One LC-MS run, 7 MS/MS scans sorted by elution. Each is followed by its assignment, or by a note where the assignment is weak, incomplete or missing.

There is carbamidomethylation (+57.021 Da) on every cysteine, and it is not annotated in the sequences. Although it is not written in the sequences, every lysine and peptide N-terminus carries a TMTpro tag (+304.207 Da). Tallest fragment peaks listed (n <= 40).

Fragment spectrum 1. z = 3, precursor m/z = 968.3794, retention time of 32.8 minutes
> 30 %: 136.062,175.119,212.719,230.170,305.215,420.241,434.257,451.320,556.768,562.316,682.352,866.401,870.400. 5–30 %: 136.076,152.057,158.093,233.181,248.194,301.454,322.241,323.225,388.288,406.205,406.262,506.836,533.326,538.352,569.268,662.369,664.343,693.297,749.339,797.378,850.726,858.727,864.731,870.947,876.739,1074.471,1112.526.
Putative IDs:
1. DGYGGSRDS[Phospho]YS[Phospho]SSRS[Phospho]DLYSSGR (prob. 0.35)
2. DGYGGSRDSY[Phospho]S[Phospho]SSRS[Phospho]DLYSSGR (prob. 0.15)
3. DGYGGSRDS[Phospho]Y[Phospho]SSSRS[Phospho]DLYSSGR (prob. 0.15)
4. DGYGGSRDS[Phospho]YS[Phospho]SS[Phospho]RSDLYSSGR (prob. 0.05)
Peak annotations for the leading candidate: 136.076: imm Y; 158.093: y1-NH3; 175.119: y1; 305.215: tag ion; 406.205: y4; 420.241: b1; 556.768: b8 2+; 569.268: y5; 664.343: y6-H2O; 682.352: y6; 797.378: y7; 866.401: y8-H3PO4; 1112.526: b8

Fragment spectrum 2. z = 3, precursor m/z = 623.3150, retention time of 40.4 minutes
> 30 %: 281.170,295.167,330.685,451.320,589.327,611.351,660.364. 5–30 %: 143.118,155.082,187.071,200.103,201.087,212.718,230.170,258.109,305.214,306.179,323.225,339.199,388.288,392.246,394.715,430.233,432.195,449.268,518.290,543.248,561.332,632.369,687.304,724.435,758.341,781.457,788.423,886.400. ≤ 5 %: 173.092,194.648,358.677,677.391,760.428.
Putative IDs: not identified

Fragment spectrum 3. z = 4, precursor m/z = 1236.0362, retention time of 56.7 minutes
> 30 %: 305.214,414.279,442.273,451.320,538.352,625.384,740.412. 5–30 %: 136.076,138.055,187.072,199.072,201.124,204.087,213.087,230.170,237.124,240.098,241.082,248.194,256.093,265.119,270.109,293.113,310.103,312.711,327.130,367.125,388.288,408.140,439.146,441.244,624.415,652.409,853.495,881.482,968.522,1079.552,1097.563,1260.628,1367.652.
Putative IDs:
1. HPINDENQDGVM[Oxidation]HSDGTGNLEEEQES[Phospho]EGETYEDIDSSK with an M+2 precursor (prob. 0.30)
2. HPINDENQDGVM[Oxidation]HS[Phospho]DGTGNLEEEQESEGETYEDIDSSK with an M+2 precursor (prob. 0.30)
3. HPINDENQDGVM[Oxidation]HSDGT[Phospho]GNLEEEQESEGETYEDIDSSK with an M+2 precursor (prob. 0.15)
4. HPINDENQDGVM[Oxidation]HSDGTGNLEEEQESEGET[Phospho]YEDIDSSK with an M+2 precursor (prob. 0.05)
Organism: Mus musculus
Peak annotations for the leading candidate: 136.076: imm Y; 187.072: internal EG; 237.124: internal TY-CO; 265.119: internal TY; 293.113: internal YE; 305.214: tag ion; 408.140: internal YED; 414.279: a1; 441.244: b5 2+; 442.273: b1; 451.320: y1; 538.352: y2; 624.415: a3; 625.384: y3; 652.409: b3; 740.412: y4; 853.495: y5; 881.482: b5; 968.522: y6; 1079.552: y7-H2O; 1097.563: y7; 1260.628: y8; 1367.652: b9

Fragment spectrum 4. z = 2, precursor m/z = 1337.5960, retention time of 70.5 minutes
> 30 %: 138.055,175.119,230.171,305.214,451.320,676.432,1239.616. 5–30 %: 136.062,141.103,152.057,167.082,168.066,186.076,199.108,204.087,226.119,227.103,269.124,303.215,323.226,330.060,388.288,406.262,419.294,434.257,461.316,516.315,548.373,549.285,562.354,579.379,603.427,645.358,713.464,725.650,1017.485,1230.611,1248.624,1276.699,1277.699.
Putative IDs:
1. RGLVAAYS[Phospho]GDS[Phospho]DNEEELVER with an M+1 precursor (prob. 0.85)
Elemental formula: C99[13C]7H172N28[15N]2O46P2
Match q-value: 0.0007
Organism: Mus musculus
Order taken from the database: G2-D12, N13-E15, L17-E19
Peak annotations: 175.119: y1; 305.214: tag ion; 461.316: b1; 516.315: y4; 603.427: a3; 645.358: y5; 713.464: b4-NH3; 1017.485: y8; 1276.699: b10-H3PO4; 1277.699: b10-H3PO4 13C

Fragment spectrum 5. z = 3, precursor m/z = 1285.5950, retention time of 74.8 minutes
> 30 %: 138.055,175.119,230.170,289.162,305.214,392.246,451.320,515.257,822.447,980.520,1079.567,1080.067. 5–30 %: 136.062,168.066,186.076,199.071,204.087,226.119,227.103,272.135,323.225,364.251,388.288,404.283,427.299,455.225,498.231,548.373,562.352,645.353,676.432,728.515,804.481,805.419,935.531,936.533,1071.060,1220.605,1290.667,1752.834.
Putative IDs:
1. SPSS[Phospho]ES[Phospho]EAENVDAQPQSTVRPEEIPPIPENR with an M+1 precursor (prob. 0.45)
2. SPS[Phospho]SES[Phospho]EAENVDAQPQSTVRPEEIPPIPENR with an M+1 precursor (prob. 0.30)
Peak annotations for the leading candidate: 175.119: y1; 226.119: internal QP; 227.103: internal PE; 272.135: y2-NH3; 289.162: y2; 305.214: tag ion; 364.251: a1; 392.246: b1; 498.231: y4-NH3; 515.257: y4; 645.353: b4-H3PO4; 805.419: y7-NH3; 822.447: y7; 935.531: y8; 936.533: y8 13C; 1071.060: y19-NH3 2+; 1079.567: y19 2+; 1080.067: y19 2+ 13C; 1290.667: y11

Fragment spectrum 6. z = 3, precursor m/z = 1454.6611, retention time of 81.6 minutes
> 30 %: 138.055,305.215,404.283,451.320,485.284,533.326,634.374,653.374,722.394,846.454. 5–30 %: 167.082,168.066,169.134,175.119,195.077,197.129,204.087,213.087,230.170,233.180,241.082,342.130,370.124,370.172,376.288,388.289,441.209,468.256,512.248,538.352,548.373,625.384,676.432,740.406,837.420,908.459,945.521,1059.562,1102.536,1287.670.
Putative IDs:
1. VETPDVNLDQEEEIQMETDEGQGGVNGHADS[Phospho]PAPVNR with an M+1 precursor (prob. 0.90)
Elemental formula: C170[13C]7H280N49[15N]2O73PS
Organism: Mus musculus
Order taken from the database: P4-D5, L8-D9, Q10-S31, P32-A33, P34-N36
Peak annotations: 169.134: internal PV-CO; 175.119: y1; 197.129: internal PV; 213.087: internal PD; 305.215: tag ion; 376.288: a1; 404.283: b1; 468.256: y4-NH3; 485.284: y4; 533.326: b2; 634.374: b3; 653.374: y6; 722.394: y7-H3PO4; 837.420: y8-H3PO4; 846.454: b5; 908.459: y9-H3PO4; 945.521: b6; 1059.562: b7; 1102.536: y11-H3PO4; 1287.670: b9

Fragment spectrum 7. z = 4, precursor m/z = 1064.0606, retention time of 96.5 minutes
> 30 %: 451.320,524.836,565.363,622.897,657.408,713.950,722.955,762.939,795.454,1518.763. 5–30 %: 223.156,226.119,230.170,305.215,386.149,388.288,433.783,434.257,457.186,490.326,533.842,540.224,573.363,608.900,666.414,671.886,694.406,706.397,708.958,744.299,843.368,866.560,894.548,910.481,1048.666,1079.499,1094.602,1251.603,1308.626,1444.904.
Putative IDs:
1. EKIS[Phospho]PVSLPQCATGEVVHIPIGPEDDTENK with an M+1 precursor (prob. 0.99)
Elemental formula: C164[13C]21H303N40[15N]6O62PS
Organism: Mus musculus
Order taken from the database: S4-V6, S7-I19, P20-I21, P23-D25
Peak annotations: 226.119: internal PQ; 305.215: tag ion; 386.149: internal PQC; 433.783: b2 2+; 434.257: b1; 451.320: y1; 457.186: internal PQCA; 490.326: b3 2+; 524.836: b4-H3PO4 2+; 565.363: y2; 573.363: b5-H3PO4 2+; 622.897: b6-H3PO4 2+; 666.414: b7-H3PO4 2+; 671.886: b6 2+; 694.406: y3; 706.397: b7-H2O 2+; 722.955: b8-H3PO4 2+; 762.939: b8-H2O 2+; 795.454: y4; 866.560: b2; 910.481: y5; 1048.666: b4-H3PO4; 1094.602: b15-H3PO4 2+; 1251.603: y8; 1308.626: y9; 1444.904: b8-H3PO4; 1518.763: y11

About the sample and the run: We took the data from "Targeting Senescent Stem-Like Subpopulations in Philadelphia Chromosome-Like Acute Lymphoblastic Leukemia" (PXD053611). Derived from Mus musculus. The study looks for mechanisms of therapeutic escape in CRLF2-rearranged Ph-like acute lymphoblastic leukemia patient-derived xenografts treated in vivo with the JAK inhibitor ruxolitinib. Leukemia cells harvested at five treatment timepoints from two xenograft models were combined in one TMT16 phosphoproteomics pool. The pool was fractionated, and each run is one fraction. Sample details: run type: fraction series; material: leukemia cells from xenograft; health: CRLF2-rearranged Ph-like B-cell acute lymphoblastic leukemia; treatment: ruxolitinib in vivo; extract: TiO2 phosphopeptide enrichment; mixed channels: ruxolitinib 0, 3, 7, 28, 56 days in two xenograft models; fraction: 6. Peptides were generated by digestion with trypsin. MS2 spectra: HCD, acquired on Q Exactive HF.